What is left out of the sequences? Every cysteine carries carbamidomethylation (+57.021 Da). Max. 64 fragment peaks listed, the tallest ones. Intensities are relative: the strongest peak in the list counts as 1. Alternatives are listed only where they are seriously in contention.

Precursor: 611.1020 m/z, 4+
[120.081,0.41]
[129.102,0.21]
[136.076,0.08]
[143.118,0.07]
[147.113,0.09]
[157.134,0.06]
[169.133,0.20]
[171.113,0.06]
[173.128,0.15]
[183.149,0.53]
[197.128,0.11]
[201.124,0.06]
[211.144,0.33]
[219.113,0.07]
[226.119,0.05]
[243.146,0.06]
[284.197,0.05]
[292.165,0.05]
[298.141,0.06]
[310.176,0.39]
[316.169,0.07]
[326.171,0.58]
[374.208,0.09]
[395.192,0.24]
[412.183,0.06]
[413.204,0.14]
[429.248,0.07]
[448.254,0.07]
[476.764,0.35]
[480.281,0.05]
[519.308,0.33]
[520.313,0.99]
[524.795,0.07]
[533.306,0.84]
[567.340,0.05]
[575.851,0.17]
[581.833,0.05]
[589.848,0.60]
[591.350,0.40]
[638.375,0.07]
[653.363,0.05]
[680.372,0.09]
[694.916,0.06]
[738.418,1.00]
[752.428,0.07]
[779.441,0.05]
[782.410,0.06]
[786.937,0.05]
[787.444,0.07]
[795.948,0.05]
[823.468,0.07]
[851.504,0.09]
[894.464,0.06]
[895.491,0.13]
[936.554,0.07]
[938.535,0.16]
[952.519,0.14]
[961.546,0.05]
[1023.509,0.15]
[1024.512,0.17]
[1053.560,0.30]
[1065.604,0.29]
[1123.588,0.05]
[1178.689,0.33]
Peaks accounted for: y1 +K (147.113) | y2 +Y (310.176) | y4 +PI (520.313) | y5 +A (591.350) | y6 +F (738.418) | y7 +I (851.504) | y8 +S (938.535) | y9 +D (1053.560) | b2 +NK (243.146) | b5^2 +KPD (292.165) | b7 +QA (782.410) | b8 +I (895.491) | b8^2 (448.254) | b9 +G (952.519) | b9^2 (476.764) | b10 +I (1065.604) | b10^2 (533.306) | b11 +I (1178.689) | b11^2 (589.848) | b12^2 +P (638.375) | b13^2 +I (694.916) | b14^2 +D (752.428) | b15^2 +S (795.948) | b18^2 +IFA (961.546) | y1-H2O (129.102) | b2-NH3 (226.119) | b10-NH3^2 (524.795) | b15-H2O^2 (786.937) | int. IG-CO (143.118) | int. IG (171.113) | int. SI-CO (173.128) | int. IP-CO (183.149) | int. SI (201.124) | int. IP (211.144) | int. FA (219.113) | int. IGI (284.197) | int. PID (326.171) | int. PIY (374.208) | int. PDQA (412.183) | int. PIDS (413.204) | int. IFAP (429.248) | immonium F (120.081) | immonium Y (136.076) | b15-H2O^2 13C (787.444)
Match: NKKPDQAIGIIPIDSIFAPIYK - 99%
Calculated monoisotopic mass: 2440.3730 Da | Error: +2.4 ppm | Intensity explained: 82% | Backbone bonds with an ion: 16 of 21 | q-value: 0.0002 | Precursor neutral mass: 2440.379 Da

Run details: Cleavage enzyme: trypsin. The measurements used Orbitrap Exploris 480 as the mass spectrometer and HCD for fragmentation.